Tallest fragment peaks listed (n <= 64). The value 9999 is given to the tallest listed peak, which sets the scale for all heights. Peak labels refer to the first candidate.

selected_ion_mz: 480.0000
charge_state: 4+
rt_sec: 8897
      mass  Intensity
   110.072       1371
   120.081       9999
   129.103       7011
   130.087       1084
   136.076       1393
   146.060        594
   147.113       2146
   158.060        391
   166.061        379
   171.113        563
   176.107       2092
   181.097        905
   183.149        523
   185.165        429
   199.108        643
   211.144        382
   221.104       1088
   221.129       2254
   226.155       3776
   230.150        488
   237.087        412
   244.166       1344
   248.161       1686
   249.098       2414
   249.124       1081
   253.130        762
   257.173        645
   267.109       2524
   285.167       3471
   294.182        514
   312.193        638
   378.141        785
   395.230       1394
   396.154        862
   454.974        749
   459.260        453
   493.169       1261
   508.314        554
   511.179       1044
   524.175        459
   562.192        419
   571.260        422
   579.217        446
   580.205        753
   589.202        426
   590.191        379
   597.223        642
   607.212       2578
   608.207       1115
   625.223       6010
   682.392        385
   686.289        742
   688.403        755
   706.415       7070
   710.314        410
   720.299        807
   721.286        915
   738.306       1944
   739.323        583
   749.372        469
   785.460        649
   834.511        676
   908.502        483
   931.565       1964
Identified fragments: 147.113 y1 +K, 248.161 y2 +T, 395.230 y3 +F, 508.314 y4 +L, 706.415 y6 +PT, 834.511 y7 +K, 931.565 y8 +P, 267.109 b2 +EH, 396.154 b3 +E, 511.179 b4 +D, 625.223 b5 +N, 738.306 b6 +I, 129.103 y1-H2O, 130.087 y1-NH3, 230.150 y2-H2O, 688.403 y6-H2O, 249.098 b2-H2O, 378.141 b3-H2O, 493.169 b4-H2O, 607.212 b5-H2O, 720.299 b6-H2O, 721.286 b6-NH3, 597.223 a5, 710.314 a6, 171.113 internal-TP-CO, 181.097 internal-TP-H2O, 199.108 internal-TP, 221.129 internal-FT-CO, 226.155 internal-PK, 249.124 internal-FT, 294.182 internal-PTL-H2O, 312.193 internal-PTL, 459.260 internal-IFTP, 110.072 H immonium, 120.081 F immonium
Assignment: EHEDNIFTPKPTLFTK (prob. 0.99)
Modifications: none
Precursor mass error: +1.5 ppm
Intensity explained: 76%
Bond coverage: 12 of 15

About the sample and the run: The sample was obtained from Homo sapiens. Sample details: strain: HEK293T; material: cells; method: Q Exactive, data-dependent MS/MS. The digesting enzyme was trypsin. Fragmentation | HCD.